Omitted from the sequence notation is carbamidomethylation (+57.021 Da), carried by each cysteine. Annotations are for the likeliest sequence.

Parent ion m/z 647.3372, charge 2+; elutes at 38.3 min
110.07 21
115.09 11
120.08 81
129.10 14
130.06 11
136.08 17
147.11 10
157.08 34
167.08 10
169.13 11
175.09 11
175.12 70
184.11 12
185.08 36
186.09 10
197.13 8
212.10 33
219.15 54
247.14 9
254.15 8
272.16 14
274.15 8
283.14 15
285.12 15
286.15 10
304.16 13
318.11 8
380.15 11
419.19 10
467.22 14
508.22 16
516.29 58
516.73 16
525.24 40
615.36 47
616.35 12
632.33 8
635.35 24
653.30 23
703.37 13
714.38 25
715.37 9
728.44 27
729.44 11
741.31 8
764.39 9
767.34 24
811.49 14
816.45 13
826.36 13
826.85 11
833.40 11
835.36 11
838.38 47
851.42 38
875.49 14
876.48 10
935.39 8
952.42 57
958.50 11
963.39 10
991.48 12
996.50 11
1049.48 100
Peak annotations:
y1 +R	175.12
y5	516.29
y6 +V	615.36
y7 +L	728.44
y8 +M[+15.9949]	875.49
b3 +TGL	272.16
b4 +M[+15.9949]	419.19
y8-64	811.49
b3-18	254.15
b7-64	714.38
Candidate: TGLM[+15.9949]M[+15.9949]LVGGINR
Confidence in the match: near certain, 99%
Elemental formula: C53H96N16O17S2; Theoretical neutral mass: 1292.6581 Da; Intensity explained: 21%; Measured neutral mass: 1292.660 Da; Order not shown by the fragments: T1-L3, G8-N11

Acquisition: Enzyme: trypsin. Fragmentation was carried out by HCD, with Q Exactive as the instrument.